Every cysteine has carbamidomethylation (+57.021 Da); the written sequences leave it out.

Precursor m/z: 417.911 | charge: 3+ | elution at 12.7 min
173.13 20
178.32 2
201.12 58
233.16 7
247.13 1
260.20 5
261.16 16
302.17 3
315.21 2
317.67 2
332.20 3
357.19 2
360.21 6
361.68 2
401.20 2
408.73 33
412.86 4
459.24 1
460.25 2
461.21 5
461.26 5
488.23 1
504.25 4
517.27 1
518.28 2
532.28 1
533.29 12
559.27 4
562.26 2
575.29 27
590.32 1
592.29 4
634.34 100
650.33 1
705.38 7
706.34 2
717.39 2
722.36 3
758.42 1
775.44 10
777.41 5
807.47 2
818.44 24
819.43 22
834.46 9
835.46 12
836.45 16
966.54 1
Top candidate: HQTLLINEKR (60%)
Precursor neutral mass: 1250.711 Da
Ions assigned: 966.54 [c8]

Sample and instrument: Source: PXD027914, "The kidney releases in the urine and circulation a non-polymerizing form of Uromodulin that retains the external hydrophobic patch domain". Conditions of this sample: organism: Homo sapiens; method: Orbitrap Fusion Lumos, trypsin digest, EThcD. enzyme=trypsin. Fragmentation: EThcD.